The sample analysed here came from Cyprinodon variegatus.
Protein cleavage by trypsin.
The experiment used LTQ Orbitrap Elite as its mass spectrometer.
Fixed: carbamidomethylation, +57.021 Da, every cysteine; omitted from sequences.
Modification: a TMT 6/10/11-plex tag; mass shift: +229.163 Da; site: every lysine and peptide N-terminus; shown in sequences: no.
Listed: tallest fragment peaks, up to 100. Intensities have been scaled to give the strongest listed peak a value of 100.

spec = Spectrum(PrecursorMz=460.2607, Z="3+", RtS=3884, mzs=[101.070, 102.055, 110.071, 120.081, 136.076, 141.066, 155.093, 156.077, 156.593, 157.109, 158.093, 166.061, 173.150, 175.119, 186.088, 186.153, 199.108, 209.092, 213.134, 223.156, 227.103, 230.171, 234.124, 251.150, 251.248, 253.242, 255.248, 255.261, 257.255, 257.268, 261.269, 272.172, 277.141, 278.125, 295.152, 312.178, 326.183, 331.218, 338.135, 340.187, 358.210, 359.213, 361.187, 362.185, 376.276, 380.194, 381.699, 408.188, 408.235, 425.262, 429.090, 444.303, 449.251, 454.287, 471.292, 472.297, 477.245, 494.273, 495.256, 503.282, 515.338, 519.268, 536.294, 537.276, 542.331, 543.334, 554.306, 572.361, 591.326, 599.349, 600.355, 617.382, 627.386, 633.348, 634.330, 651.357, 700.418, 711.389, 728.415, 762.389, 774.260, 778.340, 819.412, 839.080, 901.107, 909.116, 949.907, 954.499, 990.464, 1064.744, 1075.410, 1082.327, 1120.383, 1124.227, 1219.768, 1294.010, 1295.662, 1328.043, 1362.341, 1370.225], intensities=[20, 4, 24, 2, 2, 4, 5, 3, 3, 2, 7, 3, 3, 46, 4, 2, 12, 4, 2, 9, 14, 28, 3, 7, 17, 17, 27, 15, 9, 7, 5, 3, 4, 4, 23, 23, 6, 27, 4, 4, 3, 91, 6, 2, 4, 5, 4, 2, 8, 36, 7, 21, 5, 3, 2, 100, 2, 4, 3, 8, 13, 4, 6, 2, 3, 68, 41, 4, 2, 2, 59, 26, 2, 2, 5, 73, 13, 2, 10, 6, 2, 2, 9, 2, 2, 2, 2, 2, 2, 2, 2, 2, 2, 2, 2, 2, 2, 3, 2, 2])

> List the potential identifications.
ELAGQPELHR
ID confidence: 99%
Other possibilities: -

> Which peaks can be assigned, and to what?
101.070,immonium Q
102.055,immonium E
110.071,immonium H
156.593,y2^2
157.109,y1-18
158.093,y1-17
175.119,y1
186.088,internal GQ
199.108,internal PE-28
209.092,internal PE-18
213.134,y3^2
223.156,internal LH-28
227.103,internal PE
230.171,cleaved tag
251.150,internal LH
295.152,y2-17
312.178,y2
326.183,y5^2
331.218,a1
340.187,internal PEL
359.213,b1
362.185,internal ELH-18
380.194,internal ELH
381.699,y6-17^2
408.235,y3-17
425.262,y3
444.303,a2
454.287,b2-18
472.297,b2
477.245,internal PELH
515.338,a3
536.294,y4-18
537.276,y4-17
543.334,b3
554.306,y4
572.361,a4
600.355,b4
633.348,y5-18
634.330,y5-17
651.357,y5
700.418,a5
711.389,b5-17
728.415,b5
762.389,y6-17
819.412,y7-17

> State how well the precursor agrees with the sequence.
Expected m/z 460.2595; deviation +2.5 ppm.

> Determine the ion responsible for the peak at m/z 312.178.
The ion y2 gives the peak at m/z 312.178; it corresponds to the last 2 residues (HR), charge 1+.

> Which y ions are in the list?
y1, y2, y3, y4 and y5.

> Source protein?
SAC1 like phosphatidylinositide phosphatase a (A0A3Q2D9R6), residues 72 to 81.